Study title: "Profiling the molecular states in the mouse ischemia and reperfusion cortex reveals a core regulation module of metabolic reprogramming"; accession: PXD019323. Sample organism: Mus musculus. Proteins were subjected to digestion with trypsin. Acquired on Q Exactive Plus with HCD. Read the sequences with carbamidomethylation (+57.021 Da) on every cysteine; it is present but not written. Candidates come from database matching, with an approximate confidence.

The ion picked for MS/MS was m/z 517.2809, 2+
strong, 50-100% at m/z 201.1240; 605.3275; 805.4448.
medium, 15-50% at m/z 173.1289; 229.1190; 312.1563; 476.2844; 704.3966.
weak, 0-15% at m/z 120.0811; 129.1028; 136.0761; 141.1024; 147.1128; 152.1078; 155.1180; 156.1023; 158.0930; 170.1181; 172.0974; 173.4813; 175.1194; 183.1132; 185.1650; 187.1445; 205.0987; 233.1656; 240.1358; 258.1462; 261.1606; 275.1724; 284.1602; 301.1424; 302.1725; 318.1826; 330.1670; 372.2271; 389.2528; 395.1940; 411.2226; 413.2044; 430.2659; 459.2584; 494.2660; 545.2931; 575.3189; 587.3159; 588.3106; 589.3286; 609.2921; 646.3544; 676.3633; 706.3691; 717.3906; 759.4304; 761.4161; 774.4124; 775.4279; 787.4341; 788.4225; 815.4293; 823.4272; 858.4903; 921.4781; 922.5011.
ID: DITVESK[hydroxyisobutyryl]R [90%]
Mods: hydroxyisobutyrylation on K7
Formula: C43H76N12O17
Theoretical neutral mass: 1032.5451 Da
Precursor mass error: +2.0 ppm
Explained intensity: 66%
Backbone bonds with an ion: 6 of 7
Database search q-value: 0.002
Protein: Translin-associated protein X (Tsnax, Q9QZE7)
Taxon: Mus musculus
Observed mass: 1032.547 Da
Stretches of unproven order: D1-I2
Fragment ions: 175.1194 y1, 389.2528 y2, 476.2844 y3, 605.3275 y4, 704.3966 y5, 805.4448 y6, 229.1190 b2, 330.1670 b3, 158.0930 y1-NH3, 372.2271 y2-NH3, 459.2584 y3-NH3, 587.3159 y4-H2O, 787.4341 y6-H2O, 788.4225 y6-NH3, 312.1563 b3-H2O, 411.2226 b4-H2O, 201.1240 a2, 302.1725 a3